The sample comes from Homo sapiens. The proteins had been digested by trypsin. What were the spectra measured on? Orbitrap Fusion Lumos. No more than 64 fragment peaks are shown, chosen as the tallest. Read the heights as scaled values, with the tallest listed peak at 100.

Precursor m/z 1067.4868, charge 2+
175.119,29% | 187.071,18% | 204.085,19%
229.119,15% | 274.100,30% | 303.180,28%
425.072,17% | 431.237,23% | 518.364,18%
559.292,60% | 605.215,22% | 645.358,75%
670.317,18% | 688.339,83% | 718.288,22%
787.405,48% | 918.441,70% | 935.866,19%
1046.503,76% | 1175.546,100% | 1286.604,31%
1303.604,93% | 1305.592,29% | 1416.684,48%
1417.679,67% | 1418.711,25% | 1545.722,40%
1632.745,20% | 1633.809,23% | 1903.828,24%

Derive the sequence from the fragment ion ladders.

The precursor at m/z 1067.4868, charge 2+, has a neutral mass of 2132.959 Da.

y series, read from the C-terminus, beginning at water plus a proton (19.018):
y1 175.119: +156.101 = R
y2 303.180: +128.061 = Q
y3 431.237: +128.057 = Q
y4 559.292: +128.055 = Q
y5 688.339: +129.047 = E
y6 787.405: +99.066 = V
y7 918.441: +131.036 = M
y8 1046.503: +128.062 = Q
y9 1175.546: +129.043 = E
y10 1303.604: +128.058 = Q
y11 1416.684: +113.080 = L/I
y12 1545.722: +129.038 = E
y13 1632.745: +87.023 = S
From the end of the y ladder to the whole peptide (MH+): 501.22 = an unresolved gap

Series: b; read from: N-terminus; start: a proton (1.007):
b2 229.119: +228.112 = possibly D + L/I, or E + V, or M + P (order not shown)
b 718.288: +489.169 = an unresolved gap

From b 229.119, y 1632.745 and the neutral mass: 273.11 = possibly C(+57.02) + L/I, or S + W (order not shown)

Partial sequence: {228.112}{273.11}SELQEQMVEQQQR. I and L are not distinguished.

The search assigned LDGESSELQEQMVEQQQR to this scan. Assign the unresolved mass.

Gap 228.112 -> LD (228.111)
Gap 273.11 -> GES (273.096)
Its calculated mass is 2132.964 Da, and the precursor gives 2132.959.

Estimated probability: 0.99
Peak assignments: y1 = 175.119, int(GE) = 187.071, b2 = 229.119, int(GES) = 274.100, y2 = 303.180, y3 = 431.237, y4 = 559.292, y5-H2O = 670.317, y5 = 688.339, b7 = 718.288, y6 = 787.405, y7 = 918.441, y8 = 1046.503, y9 = 1175.546, y10 = 1303.604, y11 = 1416.684, y11 M+1 = 1417.679, y12 = 1545.722, y13 = 1632.745